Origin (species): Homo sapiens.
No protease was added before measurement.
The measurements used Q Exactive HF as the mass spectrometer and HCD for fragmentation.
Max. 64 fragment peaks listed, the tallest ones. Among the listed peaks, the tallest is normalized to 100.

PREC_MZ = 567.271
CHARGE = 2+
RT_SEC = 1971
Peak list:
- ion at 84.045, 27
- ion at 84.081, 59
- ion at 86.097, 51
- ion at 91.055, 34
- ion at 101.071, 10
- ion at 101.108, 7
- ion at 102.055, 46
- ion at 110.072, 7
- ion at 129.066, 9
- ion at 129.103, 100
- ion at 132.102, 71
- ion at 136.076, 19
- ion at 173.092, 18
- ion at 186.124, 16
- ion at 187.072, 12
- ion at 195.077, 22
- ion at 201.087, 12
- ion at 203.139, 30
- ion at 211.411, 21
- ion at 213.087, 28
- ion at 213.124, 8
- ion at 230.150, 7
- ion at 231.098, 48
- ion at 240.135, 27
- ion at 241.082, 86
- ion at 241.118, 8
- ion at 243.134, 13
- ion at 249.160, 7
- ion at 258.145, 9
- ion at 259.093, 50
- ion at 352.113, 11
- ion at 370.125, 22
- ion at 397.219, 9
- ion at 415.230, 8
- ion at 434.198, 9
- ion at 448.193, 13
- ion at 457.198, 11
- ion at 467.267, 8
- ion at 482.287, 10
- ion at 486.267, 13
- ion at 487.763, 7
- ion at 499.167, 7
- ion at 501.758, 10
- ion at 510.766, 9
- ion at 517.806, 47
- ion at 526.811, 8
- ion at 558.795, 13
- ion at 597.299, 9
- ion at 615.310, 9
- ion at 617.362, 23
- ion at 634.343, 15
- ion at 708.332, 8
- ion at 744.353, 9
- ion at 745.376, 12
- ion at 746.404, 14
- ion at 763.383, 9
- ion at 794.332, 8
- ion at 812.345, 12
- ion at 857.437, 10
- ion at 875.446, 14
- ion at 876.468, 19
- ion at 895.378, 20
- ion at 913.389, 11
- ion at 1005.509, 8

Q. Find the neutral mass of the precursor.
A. Computed: 1132.527 Da. Method: (m/z − 1.00728) × 2.

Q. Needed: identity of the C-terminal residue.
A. L/I, leucine or isoleucine.

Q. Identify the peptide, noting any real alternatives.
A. EEEEGKQTAL
Confidence: high

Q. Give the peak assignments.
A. 84.045 imm(E-H2O) | 84.081 imm(K-NH3) | 86.097 imm(L/I) | 101.071 imm(Q) | 101.108 imm(K) | 102.055 a1 | 132.102 y1 | 203.139 y2 | 231.098 a2 | 241.082 b2-H2O | 259.093 b2 | 370.125 b3-H2O | 415.230 int. GKQT | 457.198 b8-H2O 2+ | 499.167 b4-H2O | 617.362 y6 | 746.404 y7 | 812.345 b7-H2O | 857.437 y8-H2O | 875.446 y8 | 913.389 b8-H2O
Likely also present: KEIESTKGEL (2+, m/z 567.31): 258.145 b2 | 634.343 y6 | 763.383 y7 | 876.468 y8 | 1005.509 y9